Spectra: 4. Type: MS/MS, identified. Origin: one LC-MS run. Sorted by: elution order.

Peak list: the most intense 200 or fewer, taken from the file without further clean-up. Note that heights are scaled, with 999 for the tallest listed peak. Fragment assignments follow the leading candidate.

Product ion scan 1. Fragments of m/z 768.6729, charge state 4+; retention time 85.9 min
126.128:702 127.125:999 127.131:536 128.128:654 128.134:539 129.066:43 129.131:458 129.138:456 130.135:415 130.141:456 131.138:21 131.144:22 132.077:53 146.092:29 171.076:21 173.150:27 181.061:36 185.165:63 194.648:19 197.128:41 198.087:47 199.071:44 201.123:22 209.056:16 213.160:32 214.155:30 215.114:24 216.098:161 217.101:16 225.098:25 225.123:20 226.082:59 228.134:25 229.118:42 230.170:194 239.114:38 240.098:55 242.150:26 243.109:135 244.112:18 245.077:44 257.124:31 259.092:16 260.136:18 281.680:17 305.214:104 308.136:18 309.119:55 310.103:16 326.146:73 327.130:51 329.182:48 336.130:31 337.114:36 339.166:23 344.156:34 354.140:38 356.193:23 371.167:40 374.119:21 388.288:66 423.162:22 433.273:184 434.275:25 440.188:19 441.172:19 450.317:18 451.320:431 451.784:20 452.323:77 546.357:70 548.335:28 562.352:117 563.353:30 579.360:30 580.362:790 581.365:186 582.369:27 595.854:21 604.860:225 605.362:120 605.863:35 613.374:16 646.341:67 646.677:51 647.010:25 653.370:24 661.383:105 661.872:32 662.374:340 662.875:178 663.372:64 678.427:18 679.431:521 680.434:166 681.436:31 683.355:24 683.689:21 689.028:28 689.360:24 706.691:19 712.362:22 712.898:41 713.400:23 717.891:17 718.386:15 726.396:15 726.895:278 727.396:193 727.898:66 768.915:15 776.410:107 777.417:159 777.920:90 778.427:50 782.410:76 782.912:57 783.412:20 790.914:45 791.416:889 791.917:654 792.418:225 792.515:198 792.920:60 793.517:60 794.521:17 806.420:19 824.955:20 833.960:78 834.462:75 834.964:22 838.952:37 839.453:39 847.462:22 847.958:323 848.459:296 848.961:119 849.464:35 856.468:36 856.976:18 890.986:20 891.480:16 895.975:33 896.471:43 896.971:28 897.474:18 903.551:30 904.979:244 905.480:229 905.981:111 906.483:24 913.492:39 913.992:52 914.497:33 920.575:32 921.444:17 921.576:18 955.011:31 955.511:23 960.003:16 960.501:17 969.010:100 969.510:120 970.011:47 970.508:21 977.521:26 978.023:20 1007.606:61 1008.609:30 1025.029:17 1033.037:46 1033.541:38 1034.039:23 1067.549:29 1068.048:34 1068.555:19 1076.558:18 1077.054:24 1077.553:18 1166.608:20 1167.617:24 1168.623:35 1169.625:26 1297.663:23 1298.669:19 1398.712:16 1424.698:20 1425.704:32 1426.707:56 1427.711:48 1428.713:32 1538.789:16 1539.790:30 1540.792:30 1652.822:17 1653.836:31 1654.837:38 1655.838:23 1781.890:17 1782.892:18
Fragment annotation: reporter 126.128, reporter 127.125, reporter 127.131, reporter 128.128, reporter 128.134, reporter 129.131, reporter 129.138, reporter 130.135, reporter 130.141, reporter 131.138, reporter 131.144, int(LV-CO) 185.165, int(QS-H2O) 198.087, int(LD-CO) 201.123, int(LV) 213.160, int(QL-CO) 214.155, int(NQ-CO) 215.114, int(QS) 216.098, int(QS) isotope 217.101, int(IN) 228.134, int(LD) 229.118, int(QL) 242.150, int(NQ) 243.109, int(NQ) isotope 244.112, int(DE) 245.077, int(QQ) 257.124, int(EE) 259.092, y2-H2O++ 281.680, tag ion 305.214, int(QQS-H2O) 326.146, int(SQL) 329.182, int(QQS) 344.156, int(INQ) 356.193, int(NQQ) 371.167, int(DEE) 374.119, b1 433.273, b1 isotope 434.275, y1 451.320, y5-H2O++ 451.784, y1 isotope 452.323, b2 546.357, int(DK(+304.21)) 548.335, y2-H2O 562.352, y2-H2O isotope 563.353, y2 580.362, y2 isotope 581.365, y2 2nd isotope 582.369, b5-H2O++ 595.854, b5++ 604.860, b5++ isotope 605.362, b5++ 2nd isotope 605.863, b6-H2O++ 653.370, b3 661.383, b6++ 662.374, b6++ isotope 662.875, b6++ 2nd isotope 663.372, y3 679.431, y3 isotope 680.434, y3 2nd isotope 681.436, b7-H2O++ 717.891, b7-H2O++ isotope 718.386, b7++ 726.895, b7++ isotope 727.396, b7++ 2nd isotope 727.898, b4 776.410, b8-H2O++ 782.410, b8-H2O++ isotope 782.912, b8-H2O++ 2nd isotope 783.412, b8++ 791.416, b8++ isotope 791.917, b8++ 2nd isotope 792.418, y4 792.515, b8++ 3rd isotope 792.920, y4 isotope 793.517, y4 2nd isotope 794.521, int(K(+304.21)DEE) 806.420, b9-H2O++ 838.952, b9-H2O++ isotope 839.453, b9++ 847.958, b9++ isotope 848.459, b9++ 2nd isotope 848.961, b9++ 3rd isotope 849.464, b10-H2O++ 895.975, b10-NH3++ 896.471, b10-NH3++ isotope 896.971, b10-NH3++ 2nd isotope 897.474, y5-NH3 903.551, b10++ 904.979, b10++ isotope 905.480, b10++ 2nd isotope 905.981, b10++ 3rd isotope 906.483, y5 920.575, y5 isotope 921.576, b11-H2O++ 960.003, b11-H2O++ isotope 960.501, b11++ 969.010, b11++ isotope 969.510, b11++ 2nd isotope 970.011, b11++ 3rd isotope 970.508, y6 1007.606, y6 isotope 1008.609, b12++ 1033.037, b12++ isotope 1033.541, b12++ 2nd isotope 1034.039, b13-H2O++ 1067.549, b13-H2O++ isotope 1068.048, b13-H2O++ 2nd isotope 1068.555, b13++ 1076.558, b13++ isotope 1077.054, b13++ 2nd isotope 1077.553
First choice: (+304.21)-QLDDK(+304.21)DEEINQQSQLVEK(+304.21)
Reliability: 99%
Modified residues: a TMTpro tag on the N-terminus, a TMTpro tag on K5 and a TMTpro tag on K18; Mass error: +0.7 ppm; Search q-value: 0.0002; Precursor neutral mass: 3070.662 Da

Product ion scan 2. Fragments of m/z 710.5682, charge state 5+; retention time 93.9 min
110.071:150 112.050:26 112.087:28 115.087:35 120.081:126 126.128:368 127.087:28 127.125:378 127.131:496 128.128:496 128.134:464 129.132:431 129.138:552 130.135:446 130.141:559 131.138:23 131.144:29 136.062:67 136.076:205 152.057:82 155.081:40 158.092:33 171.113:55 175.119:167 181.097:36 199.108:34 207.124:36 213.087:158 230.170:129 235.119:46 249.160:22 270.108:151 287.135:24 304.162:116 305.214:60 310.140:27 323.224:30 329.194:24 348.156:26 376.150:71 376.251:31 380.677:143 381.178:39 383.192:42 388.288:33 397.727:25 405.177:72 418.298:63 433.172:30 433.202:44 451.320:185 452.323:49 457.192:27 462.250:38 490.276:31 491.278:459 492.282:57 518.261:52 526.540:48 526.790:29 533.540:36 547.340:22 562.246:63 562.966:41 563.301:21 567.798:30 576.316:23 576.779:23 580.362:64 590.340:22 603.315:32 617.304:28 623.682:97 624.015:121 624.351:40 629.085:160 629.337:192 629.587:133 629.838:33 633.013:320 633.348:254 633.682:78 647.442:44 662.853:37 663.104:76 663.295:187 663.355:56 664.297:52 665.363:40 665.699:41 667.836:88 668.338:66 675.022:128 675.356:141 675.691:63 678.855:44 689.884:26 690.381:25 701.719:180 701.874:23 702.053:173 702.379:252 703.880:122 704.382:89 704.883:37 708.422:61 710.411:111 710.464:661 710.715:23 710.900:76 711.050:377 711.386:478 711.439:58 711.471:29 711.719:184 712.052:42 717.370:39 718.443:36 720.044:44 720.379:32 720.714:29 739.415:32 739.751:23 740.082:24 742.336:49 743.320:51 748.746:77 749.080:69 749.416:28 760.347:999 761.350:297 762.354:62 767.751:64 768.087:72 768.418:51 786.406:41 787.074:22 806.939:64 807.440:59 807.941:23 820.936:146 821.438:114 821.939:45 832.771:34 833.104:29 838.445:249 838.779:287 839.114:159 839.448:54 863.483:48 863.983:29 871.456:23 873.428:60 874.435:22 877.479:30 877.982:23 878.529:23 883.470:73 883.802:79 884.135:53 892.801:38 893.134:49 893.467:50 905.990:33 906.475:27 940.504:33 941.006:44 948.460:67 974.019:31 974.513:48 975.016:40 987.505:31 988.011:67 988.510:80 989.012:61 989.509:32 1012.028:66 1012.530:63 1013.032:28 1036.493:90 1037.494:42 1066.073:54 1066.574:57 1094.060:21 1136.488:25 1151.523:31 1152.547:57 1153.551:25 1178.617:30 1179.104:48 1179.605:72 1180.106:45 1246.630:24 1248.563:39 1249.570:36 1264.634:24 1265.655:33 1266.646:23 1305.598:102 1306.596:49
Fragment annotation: imm(H) 110.071, imm(R-NH3) 112.087, imm(F) 120.081, reporter 126.128, int(GP-CO) 127.087, reporter 127.125, reporter 127.131, reporter 128.128, reporter 128.134, reporter 129.132, reporter 129.138, reporter 130.135, reporter 130.141, reporter 131.138, reporter 131.144, imm(Y) 136.076, int(GP) 155.081, y1-NH3 158.092, int(IG) 171.113, y1 175.119, int(PT-H2O) 181.097, int(PT) 199.108, int(PH-CO) 207.124, int(PD) 213.087, int(PH) 235.119, int(GPD) 270.108, y2-NH3 287.135, y2 304.162, tag ion 305.214, int(PDY) 376.150, b1 376.251, y6++ 380.677, y6++ isotope 381.178, int(IGPD) 383.192, b4++ 397.727, int(GPDY) 433.172, y3 433.202, int(PTEE) 457.192, b5++ 462.250, b2 491.278, b2 isotope 492.282, y4 562.246, b12+++ 562.966, b12+++ isotope 563.301, b7++ 567.798, b8++ 603.315, int(PHIGPD) 617.304, b14+++ 633.013, b14+++ isotope 633.348, b14+++ 2nd isotope 633.682, y5 663.295, y5 isotope 664.297, b15+++ 665.363, b15+++ isotope 665.699, b9++ 667.836, b9++ isotope 668.338, b10++ 717.370, y6-H2O 742.336, y6-NH3 743.320, b17+++ 748.746, b17+++ isotope 749.080, b17+++ 2nd isotope 749.416, y6 760.347, y6 isotope 761.350, y6 2nd isotope 762.354, b18+++ 767.751, b18+++ isotope 768.087, b18+++ 2nd isotope 768.418, b20+++ 838.445, b20+++ isotope 838.779, b20+++ 2nd isotope 839.114, b20+++ 3rd isotope 839.448, y7 873.428, y7 isotope 874.435, b13-H2O++ 883.470, b21+++ 892.801, b21+++ isotope 893.134, b21+++ 2nd isotope 893.467, b14-NH3++ 940.504, b14-NH3++ isotope 941.006, y8 1036.493, y8 isotope 1037.494, b16++ 1066.073, b16++ isotope 1066.574, y9 1151.523, y10 1248.563, y10 isotope 1249.570, y11 1305.598, y11 isotope 1306.596
First choice: (+304.21)-ADFREPNAEVPRPIPHIGPDYIPTEEER
Reliability: 99%
Modified residues: a TMTpro tag on the N-terminus; Mass error: +0.7 ppm; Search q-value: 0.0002; Precursor neutral mass: 3547.805 Da

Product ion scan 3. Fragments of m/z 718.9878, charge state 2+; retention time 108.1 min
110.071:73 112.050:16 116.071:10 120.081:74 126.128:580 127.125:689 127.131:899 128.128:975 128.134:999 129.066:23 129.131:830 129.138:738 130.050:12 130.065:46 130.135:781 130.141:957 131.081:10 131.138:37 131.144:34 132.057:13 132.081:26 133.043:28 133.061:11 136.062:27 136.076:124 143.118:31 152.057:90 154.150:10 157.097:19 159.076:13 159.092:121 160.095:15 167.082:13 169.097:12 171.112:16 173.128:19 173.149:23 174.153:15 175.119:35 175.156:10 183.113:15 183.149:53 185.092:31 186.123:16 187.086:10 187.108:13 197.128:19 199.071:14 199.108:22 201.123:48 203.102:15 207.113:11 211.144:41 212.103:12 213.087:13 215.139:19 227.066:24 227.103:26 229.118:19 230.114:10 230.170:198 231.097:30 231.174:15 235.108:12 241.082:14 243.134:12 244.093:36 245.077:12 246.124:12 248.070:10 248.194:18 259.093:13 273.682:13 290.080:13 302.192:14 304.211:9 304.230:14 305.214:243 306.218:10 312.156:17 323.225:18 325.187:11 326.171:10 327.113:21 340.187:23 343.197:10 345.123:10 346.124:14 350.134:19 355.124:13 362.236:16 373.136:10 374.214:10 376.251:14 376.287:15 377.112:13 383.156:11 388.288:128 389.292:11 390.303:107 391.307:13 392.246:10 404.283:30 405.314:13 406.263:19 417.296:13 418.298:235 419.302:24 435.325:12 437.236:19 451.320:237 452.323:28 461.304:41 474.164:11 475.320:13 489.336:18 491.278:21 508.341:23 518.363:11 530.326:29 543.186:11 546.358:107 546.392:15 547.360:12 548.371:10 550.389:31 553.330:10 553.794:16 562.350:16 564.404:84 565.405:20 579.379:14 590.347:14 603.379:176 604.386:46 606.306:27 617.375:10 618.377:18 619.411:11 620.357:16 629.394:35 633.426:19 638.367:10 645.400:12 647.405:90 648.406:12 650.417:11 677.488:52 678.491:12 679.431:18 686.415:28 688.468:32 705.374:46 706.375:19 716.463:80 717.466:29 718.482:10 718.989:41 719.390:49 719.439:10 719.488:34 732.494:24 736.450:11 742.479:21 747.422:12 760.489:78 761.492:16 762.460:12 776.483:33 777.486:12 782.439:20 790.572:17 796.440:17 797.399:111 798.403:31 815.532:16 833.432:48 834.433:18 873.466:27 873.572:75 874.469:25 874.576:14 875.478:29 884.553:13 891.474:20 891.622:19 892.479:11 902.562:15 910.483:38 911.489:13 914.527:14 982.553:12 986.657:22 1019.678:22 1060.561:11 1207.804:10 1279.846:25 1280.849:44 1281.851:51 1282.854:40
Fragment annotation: reporter 126.128, reporter 127.125, reporter 127.131, reporter 128.128, reporter 128.134, reporter 129.131, reporter 129.138, reporter 130.135, reporter 130.141, reporter 131.138, reporter 131.144, tag ion 305.214, tag ion isotope 306.218, int(QTI-H2O) 325.187, int(QTI) 343.197, a1 390.303, a1 isotope 391.307, b1 418.298, b1 isotope 419.302, y1 451.320, y1 isotope 452.323, a2 518.363, b2 546.358, y2-H2O 546.392, b2 isotope 547.360, y2 564.404, y2 isotope 565.405, a3 619.411, b3-H2O 629.394, b3 647.405, b3 isotope 648.406, y3 677.488, y3 isotope 678.491, precursor++ 718.989, precursor++ isotope 719.488, a4 732.494, b4-H2O 742.479, b4 760.489, b4 isotope 761.492, y4 790.572, b5 873.572, b5 isotope 874.576, y5 891.622, b6 986.657, y6 1019.678
First choice: (+304.21)-IQTIILK(+304.21)
Reliability: 99%
Modified residues: a TMTpro tag on the N-terminus and a TMTpro tag on K7; Mass error: -0.9 ppm; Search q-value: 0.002; Precursor neutral mass: 1435.961 Da
Probably co-isolated: (+304.21)-GEVDVSLANVEGDLK(+304.21) (3+), giving b2 491.278, b3 590.347, y3 679.431, b4 705.374, y4 736.450, b6 891.474

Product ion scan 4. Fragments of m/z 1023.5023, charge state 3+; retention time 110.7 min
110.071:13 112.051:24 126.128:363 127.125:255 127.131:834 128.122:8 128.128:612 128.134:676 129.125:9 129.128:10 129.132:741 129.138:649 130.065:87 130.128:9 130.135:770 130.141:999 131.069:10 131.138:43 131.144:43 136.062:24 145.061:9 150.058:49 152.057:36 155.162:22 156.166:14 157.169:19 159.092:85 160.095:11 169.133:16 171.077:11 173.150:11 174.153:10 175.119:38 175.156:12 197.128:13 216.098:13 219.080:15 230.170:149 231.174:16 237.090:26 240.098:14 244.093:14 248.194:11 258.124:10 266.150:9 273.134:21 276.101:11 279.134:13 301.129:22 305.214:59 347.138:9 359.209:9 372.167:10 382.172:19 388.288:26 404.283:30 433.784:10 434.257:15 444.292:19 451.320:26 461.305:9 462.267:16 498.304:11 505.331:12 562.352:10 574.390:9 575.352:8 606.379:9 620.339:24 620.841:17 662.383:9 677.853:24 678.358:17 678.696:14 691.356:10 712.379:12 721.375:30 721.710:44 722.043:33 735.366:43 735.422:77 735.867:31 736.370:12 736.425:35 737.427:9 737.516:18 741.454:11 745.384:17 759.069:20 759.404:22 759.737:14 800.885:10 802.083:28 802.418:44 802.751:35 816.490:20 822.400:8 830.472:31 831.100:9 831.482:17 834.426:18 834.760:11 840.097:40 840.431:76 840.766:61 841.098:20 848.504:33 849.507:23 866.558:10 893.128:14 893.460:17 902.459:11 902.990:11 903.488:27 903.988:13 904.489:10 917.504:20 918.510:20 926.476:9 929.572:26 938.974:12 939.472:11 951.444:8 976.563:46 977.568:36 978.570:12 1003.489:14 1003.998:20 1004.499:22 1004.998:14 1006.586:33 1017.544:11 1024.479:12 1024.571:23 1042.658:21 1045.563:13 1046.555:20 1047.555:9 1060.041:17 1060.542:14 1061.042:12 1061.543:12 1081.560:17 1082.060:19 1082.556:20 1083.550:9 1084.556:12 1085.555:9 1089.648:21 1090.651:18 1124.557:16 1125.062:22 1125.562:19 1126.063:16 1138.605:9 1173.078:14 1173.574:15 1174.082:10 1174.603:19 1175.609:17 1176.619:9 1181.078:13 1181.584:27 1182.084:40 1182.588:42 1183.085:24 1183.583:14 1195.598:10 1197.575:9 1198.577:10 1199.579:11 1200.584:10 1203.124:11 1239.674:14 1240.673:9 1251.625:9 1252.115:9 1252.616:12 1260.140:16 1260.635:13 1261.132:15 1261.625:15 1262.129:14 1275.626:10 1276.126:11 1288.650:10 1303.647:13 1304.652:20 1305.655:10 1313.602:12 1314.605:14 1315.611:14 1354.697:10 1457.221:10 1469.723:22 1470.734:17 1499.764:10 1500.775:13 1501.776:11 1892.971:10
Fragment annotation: reporter 126.128, reporter 127.125, reporter 127.131, reporter 128.122, reporter 128.128, reporter 128.134, reporter 129.125, reporter 129.128, reporter 129.132, reporter 129.138, reporter 130.128, reporter 130.135, reporter 130.141, reporter 131.138, reporter 131.144, y1 150.058, imm(W) 159.092, imm(W) isotope 160.095, y2-H2O 219.080, y2 237.090, y3-H2O 276.101, tag ion 305.214, y4-H2O 347.138, b2++ 433.784, b3++ 498.304, b5++ 620.339, b5++ isotope 620.841, b6++ 677.853, b6++ isotope 678.358, b7++ 735.366, b7++ isotope 735.867, b7++ 2nd isotope 736.370, b1 737.516, b8++ 800.885, b2 866.558, b10++ 1081.560, b10++ isotope 1082.060, b10++ 2nd isotope 1082.556, b5 1239.674, b5 isotope 1240.673, b6 1354.697, b7 1469.723, b7 isotope 1470.734
First choice: (+304.21)-K(+304.21)EEEDDDMK(+304.21)ELENWAGSM
Reliability: 99%
Modified residues: a TMTpro tag on the N-terminus, a TMTpro tag on K1 and a TMTpro tag on K9; Mass error: -2.8 ppm; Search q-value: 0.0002; Precursor neutral mass: 3067.485 Da

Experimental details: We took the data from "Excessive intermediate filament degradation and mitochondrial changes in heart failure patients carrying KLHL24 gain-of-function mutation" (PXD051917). Species of origin: Homo sapiens. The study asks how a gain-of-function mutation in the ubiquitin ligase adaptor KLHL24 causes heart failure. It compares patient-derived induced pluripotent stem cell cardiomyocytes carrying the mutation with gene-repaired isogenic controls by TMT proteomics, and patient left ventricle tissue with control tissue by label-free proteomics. The digestion used trypsin. Peptides were fragmented with HCD and the spectra were recorded on Orbitrap Exploris 480.